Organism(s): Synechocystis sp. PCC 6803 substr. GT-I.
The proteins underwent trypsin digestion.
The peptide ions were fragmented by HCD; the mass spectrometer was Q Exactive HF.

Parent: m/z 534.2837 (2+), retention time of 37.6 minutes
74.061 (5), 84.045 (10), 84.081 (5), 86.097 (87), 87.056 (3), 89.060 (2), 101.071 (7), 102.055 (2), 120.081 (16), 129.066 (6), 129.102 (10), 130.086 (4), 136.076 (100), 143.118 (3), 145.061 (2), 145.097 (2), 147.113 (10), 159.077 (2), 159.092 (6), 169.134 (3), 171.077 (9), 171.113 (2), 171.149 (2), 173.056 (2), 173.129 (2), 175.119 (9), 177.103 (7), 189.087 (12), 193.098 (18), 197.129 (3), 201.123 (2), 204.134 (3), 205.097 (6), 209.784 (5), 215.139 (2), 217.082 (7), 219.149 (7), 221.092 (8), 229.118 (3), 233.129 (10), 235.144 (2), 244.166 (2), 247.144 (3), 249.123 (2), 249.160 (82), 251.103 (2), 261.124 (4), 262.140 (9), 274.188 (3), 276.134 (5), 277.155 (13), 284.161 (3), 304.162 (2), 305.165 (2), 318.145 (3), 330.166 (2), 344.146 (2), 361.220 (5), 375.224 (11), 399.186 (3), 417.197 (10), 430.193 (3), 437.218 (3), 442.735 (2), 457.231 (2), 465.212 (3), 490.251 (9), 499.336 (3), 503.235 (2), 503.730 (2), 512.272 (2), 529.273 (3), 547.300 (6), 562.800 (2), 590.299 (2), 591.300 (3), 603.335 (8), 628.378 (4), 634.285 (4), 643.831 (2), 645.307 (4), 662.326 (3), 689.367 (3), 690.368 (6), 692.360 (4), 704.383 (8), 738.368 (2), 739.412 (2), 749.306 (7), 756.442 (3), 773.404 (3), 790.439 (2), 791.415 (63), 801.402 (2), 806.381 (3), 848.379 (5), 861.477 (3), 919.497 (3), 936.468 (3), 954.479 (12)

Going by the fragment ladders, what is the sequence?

Converting the precursor at m/z 534.2837 (2+) to neutral mass gives 1066.553 Da.

Here is the y series, read from the C-terminus and starting from water plus a proton (19.018):
y1 147.113: +128.095 = K
y2 262.140: +115.027 = D
y3 375.224: +113.084 = L/I
y4 490.251: +115.027 = D
y5 603.335: +113.084 = L/I
y6 704.383: +101.048 = T
y7 791.415: +87.032 = S
y8 954.479: +163.064 = Y
Spacing between the final y ion and MH+: 113.08 = L/I

The match is LYSTLDLDK (calculated mass 1066.555 Da). Note that the steps do not separate L from I.

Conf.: 99%
Assigned peaks: y(1) 147.113, y(2) 262.140, y(3) 375.224, y(4) 490.251, y(5) 603.335, y(6) 704.383, y(7) 791.415, y(8) 954.479, b(2) 277.155, y(1)-H2O 129.102, y(1)-NH3 130.086, y(7)-H2O 773.404, y(8)-H2O 936.468, a(2) 249.160, internal-ST-H2O 171.077, internal-ST 189.087, internal-TL-H2O 197.129, internal-LD-CO 201.123, internal-TL 215.139, internal-LD 229.118, internal-YS 251.103, internal-TLD 330.166, internal-DLD 344.146, internal-STLD 417.197, internal-LDLD 457.231, Imm-T 74.061, Imm-K-NH3 84.081, Imm-L/I 86.097, Imm-Y 136.076